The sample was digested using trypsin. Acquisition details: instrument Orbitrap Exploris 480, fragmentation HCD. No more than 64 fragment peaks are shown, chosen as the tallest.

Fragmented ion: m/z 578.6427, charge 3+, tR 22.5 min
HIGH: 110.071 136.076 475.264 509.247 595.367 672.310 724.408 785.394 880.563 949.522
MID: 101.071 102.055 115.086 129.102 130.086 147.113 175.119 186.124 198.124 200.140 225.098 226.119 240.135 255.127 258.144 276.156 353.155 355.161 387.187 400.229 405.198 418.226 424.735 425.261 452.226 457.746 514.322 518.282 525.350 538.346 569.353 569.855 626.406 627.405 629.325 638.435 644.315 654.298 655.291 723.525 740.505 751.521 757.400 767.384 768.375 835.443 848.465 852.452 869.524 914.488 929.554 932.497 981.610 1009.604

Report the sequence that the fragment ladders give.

Charge 3+ and m/z 578.6427 put the neutral mass of the precursor at 1732.906 Da.

For the y series, read from the C-terminus and start from water plus a proton (19.018):
y1 175.119: +156.101 = R
y3 425.261: +250.142 = a gap that fits H + L/I (order open)
y4 538.346: +113.085 = L/I
y5 595.367: +57.021 = G
y6 724.408: +129.041 = E
y8 949.522: +225.114 = a gap that fits P + Q (order open)
MH+ - last y ion: 784.39 = an unread stretch

b ions, from the N-terminus, starting at a proton (1.007):
b2 225.098: +224.091 = a gap that fits H + S (order open)
b3 353.155: +128.057 = Q
b4 452.226: +99.071 = V
b5 509.247: +57.021 = G
b6 672.310: +163.063 = Y
b7 785.394: +113.084 = L/I

So far the sequence reads [gap 224.091]QVGYL[gap 225.114]EGL[gap 250.142]R, with masses in place of the unread parts. Mass does not tell L from I, so L stands for either.

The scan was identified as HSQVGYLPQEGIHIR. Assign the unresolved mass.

HS weighs 224.091, for the gap of 224.091.
PQ weighs 225.111, for the gap of 225.114.
HI weighs 250.143, for the gap of 250.142.
Calculated mass 1732.901 Da; observed 1732.906 Da.

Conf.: 99%
Fragment matches:
* 101.071 = immonium Q
* 102.055 = immonium E
* 110.071 = immonium H
* 136.076 = immonium Y
* 175.119 = y1
* 198.124 = int(PQ-CO)
* 225.098 = b2
* 226.119 = int(PQ)
* 255.127 = b5^2
* 353.155 = b3
* 355.161 = int(PQE)
* 418.226 = y7-NH3^2
* 425.261 = y3
* 452.226 = b4
* 475.264 = y8^2
* 509.247 = b5
* 538.346 = y4
* 595.367 = y5
* 644.315 = a6
* 654.298 = b6-H2O
* 672.310 = b6
* 724.408 = y6
* 757.400 = a7
* 767.384 = b7-H2O
* 768.375 = b7-NH3
* 785.394 = b7
* 835.443 = y7-NH3
* 932.497 = y8-NH3
* 949.522 = y8
Likely also present: ARVVVLLEEK, charge 2, m/z 578.36; its peaks: y1 147.113, y2 276.156, y3 405.198, y4 518.282, b5 525.350, b6 638.435, b7 751.521, b8 880.563, b9 1009.604